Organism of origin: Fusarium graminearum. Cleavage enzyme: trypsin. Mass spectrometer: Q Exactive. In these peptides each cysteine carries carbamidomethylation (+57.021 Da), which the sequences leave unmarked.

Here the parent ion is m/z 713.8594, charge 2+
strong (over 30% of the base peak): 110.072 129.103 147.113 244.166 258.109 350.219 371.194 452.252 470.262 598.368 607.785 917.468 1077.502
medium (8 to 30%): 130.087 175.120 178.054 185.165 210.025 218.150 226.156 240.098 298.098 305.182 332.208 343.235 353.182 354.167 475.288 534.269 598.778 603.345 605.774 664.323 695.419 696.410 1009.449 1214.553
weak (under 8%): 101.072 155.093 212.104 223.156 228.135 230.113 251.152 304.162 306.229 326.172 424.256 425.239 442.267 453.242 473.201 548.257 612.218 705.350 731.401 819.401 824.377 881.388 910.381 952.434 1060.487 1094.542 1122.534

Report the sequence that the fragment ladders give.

Converting the precursor at m/z 713.8594 (2+) to neutral mass gives 1425.704 Da.

y series, reading in from the C-terminus, initial value water plus a proton (19.018):
y1 147.113: +128.095 = K
y2 218.150: +71.037 = A
y3 305.182: +87.032 = S
y5 475.288: +170.106 = tentatively A + V, or G + L/I, order unknown
y? 603.345: +128.057 = tentatively Q, or A + G, order unknown
y? 731.401: +128.056 = Q
y? 917.468: +186.067 = tentatively W, or A + D, or E + G, order unknown
y? 1077.502: +160.034 = C(+57.02)
y? 1214.553: +137.051 = H
Between the last y ion and the whole peptide (MH+): 212.16 = tentatively L/I + V, order unknown

Stepping through the b ions from the N-terminus, beginning from a proton (1.007):
b? 350.219: +349.212 = an unresolved gap
b? 824.377: +474.158 = an unresolved gap
b? 881.388: +57.011 = G
b? 952.434: +71.046 = A
b? 1009.449: +57.015 = G
b? 1122.534: +113.085 = L/I
Whole peptide (MH+, less water) minus the last b ion: 286.17 = an unresolved gap

Reading, N- to C-terminus: {212.16}HC{186.067}QGAGLSAK (unresolved stretches are given as masses). I and L are not distinguished.

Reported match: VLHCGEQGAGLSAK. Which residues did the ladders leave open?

VL weighs 212.152, for the gap of 212.16.
GE weighs 186.064, for the gap of 186.067.
Its calculated mass is 1425.703 Da, and the precursor gives 1425.704.

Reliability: 99%
Assignments:
mz,ion
101.072,imm. Q
110.072,imm. H
129.103,y1-H2O
130.087,y1-NH3
147.113,y1
185.165,a2
218.150,y2
223.156,int LH-CO
230.113,int EQ-CO
240.098,int EQ-H2O
251.152,int LH
258.109,int EQ
298.098,int HC
305.182,y3
332.208,b3-H2O
350.219,b3
475.288,y5
598.778,y12-H2O 2+
603.345,y7
607.785,y12 2+
664.323,y13 2+
705.350,parent-NH3 2+
731.401,y8
824.377,b7
881.388,b8
917.468,y10
952.434,b9
1009.449,b10
1060.487,y11-NH3
1077.502,y11
1094.542,a11
1122.534,b11
1214.553,y12